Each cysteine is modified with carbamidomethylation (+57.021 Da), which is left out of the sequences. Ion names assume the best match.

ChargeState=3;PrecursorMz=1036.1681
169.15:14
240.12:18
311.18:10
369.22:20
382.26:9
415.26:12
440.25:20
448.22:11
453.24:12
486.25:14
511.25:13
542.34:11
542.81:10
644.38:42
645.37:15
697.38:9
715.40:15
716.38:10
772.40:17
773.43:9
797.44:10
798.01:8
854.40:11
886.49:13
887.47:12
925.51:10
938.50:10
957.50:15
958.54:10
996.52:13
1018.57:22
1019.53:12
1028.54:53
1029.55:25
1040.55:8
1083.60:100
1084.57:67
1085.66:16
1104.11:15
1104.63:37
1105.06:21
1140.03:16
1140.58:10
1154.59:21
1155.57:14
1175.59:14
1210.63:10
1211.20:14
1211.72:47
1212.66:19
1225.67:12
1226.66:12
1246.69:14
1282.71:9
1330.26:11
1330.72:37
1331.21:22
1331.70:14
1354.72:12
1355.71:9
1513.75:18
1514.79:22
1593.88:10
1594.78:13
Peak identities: 644.38 y6+ | 715.40 y7+ +A | 1083.60 y11+ | 542.34 y11++ | 1154.59 y12+ +A | 1225.67 y13+ +A | 1354.72 y14+ +E | 1593.88 y17+ +PAA | 886.49 b10+ | 957.50 b11+ +A | 1028.54 b12+ +A | 1226.66 b14+ +PT | 1513.75 b17+ +TDA | 697.38 y7-H2O+ | 958.54 b11+ 13C | 1029.55 b12+ 13C | 1084.57 y11+ 13C | 1155.57 y12+ 13C | 1355.71 y14+ 13C
Leading candidate: KSSSDAPAAAAAPTTDAPAAEAAPAEAAPAAEEK, probability 0.90
Formula: C130H208N36O52
Theoretical neutral mass: 3105.4738 Da
Precursor mass error: +2.8 ppm
Share of listed intensity explained: 40%
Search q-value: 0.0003
Protein's organism: Nitrosopumilus maritimus
Order taken from the database: K1-A10, P13-T14, T15-A17, P18-A20, P24-A27, P29-K34

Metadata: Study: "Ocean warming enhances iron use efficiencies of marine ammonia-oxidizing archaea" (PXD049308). Organism(s): Nitrosopumilus maritimus SCM1. Recorded for this sample: strain: SCM1; material: whole cells; medium: trace metal clean medium with 1 mM ammonia. The protein sample was treated with trypsin for digestion. The measurements were made on Orbitrap Fusion. The fragment scans are low resolution (about ±0.5 m/z).